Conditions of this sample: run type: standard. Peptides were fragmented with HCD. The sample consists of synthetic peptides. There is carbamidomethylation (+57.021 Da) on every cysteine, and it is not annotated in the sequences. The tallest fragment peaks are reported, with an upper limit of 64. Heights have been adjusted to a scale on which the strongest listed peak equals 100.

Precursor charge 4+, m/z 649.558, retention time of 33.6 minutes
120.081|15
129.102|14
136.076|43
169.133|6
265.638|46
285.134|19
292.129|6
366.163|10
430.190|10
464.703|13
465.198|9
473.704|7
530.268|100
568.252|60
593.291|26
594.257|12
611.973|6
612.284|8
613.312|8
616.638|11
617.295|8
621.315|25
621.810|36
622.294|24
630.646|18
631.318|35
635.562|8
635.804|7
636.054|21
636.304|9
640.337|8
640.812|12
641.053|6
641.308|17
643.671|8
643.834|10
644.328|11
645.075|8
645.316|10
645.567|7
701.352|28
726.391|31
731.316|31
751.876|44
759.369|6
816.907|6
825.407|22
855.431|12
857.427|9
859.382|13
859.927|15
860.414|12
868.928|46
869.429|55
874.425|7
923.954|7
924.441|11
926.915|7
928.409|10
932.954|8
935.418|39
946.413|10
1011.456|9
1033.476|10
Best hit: HFPDAYQSFTDTTTKEPVPNSGR
Conf.: very high
Modified residues: none
Chemical formula: C114H167N31O39
Calculated monoisotopic mass: 2594.2037 Da
Matched intensity: 65%
Ions assigned: 120.081: immonium F, 136.076: immonium Y, 265.638: y5++, 285.134: b2, 292.129: YQ internal, 366.163: b6++, 430.190: b7++, 464.703: b8-H2O++, 465.198: b8-NH3++, 473.704: b8++, 530.268: y5, 568.252: b5, 643.834: y12++, 701.352: y13++, 726.391: y7, 731.316: b6, 751.876: y14++, 816.907: y15-NH3++, 825.407: y15++, 855.431: y8, 859.382: b7, 859.927: y16-H2O++, 860.414: y16-NH3++, 868.928: y16++, 869.429: y16++ isotope, 923.954: y17-H2O++, 924.441: y17-NH3++, 926.915: b16-NH3++, 932.954: y17++, 935.418: b16++, 946.413: b8, 1033.476: b18++